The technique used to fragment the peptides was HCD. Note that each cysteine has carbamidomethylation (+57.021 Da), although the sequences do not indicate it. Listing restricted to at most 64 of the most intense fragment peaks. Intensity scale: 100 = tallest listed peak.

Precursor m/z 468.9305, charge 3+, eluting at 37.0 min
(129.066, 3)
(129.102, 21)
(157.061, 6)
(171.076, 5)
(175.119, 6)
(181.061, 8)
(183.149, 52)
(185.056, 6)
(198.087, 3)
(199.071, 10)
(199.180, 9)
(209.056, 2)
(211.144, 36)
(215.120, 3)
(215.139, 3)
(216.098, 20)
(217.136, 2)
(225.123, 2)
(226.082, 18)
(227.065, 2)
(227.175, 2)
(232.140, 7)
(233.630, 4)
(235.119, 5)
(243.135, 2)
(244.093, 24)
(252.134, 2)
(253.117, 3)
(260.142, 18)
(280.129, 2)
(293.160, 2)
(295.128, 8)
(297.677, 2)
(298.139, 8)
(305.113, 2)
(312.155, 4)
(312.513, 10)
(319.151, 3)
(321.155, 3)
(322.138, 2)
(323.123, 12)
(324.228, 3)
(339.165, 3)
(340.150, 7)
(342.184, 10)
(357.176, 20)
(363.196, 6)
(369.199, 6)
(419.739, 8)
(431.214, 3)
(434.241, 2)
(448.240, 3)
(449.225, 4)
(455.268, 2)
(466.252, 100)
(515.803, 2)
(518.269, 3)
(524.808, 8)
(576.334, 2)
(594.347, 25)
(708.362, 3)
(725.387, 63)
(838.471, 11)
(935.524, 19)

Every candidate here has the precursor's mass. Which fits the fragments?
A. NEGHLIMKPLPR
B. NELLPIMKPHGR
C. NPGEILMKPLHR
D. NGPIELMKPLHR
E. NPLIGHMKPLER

Selected: B, NELLPIMKPHGR. The number of matched b and y ions is 2 for A, 15 for B, 1 for C, 1 for D and 1 for E.

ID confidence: near certain, 99%
Marked peaks: 466.252 y(4), 725.387 y(6), 183.149 int LP-CO, 211.144 int LP, 594.347 y(5), 244.093 b(2), 216.098 a(2), 357.176 b(3), 935.524 y(8), 260.142 int MK, 226.082 b(2)-H2O, 838.471 y(7), 342.184 int PIM, 199.180 int LL-CO, 524.808 y(9)^2, 419.739 y(7)^2, 232.140 y(2), 340.150 b(3)-NH3, 363.196 y(6)^2, 175.119 y(1), 369.199 y(3), 235.119 int PH, 233.630 y(4)^2, 449.225 y(4)-NH3, 339.165 b(3)-H2O, 324.228 int LLP, 215.139 int EL-CO, 448.240 y(4)-H2O, 708.362 y(6)-NH3, 227.065 b(2)-NH3, 297.677 y(5)^2, 225.123 int EL-H2O, 243.135 int EL, 227.175 int LL, 455.268 int LPIM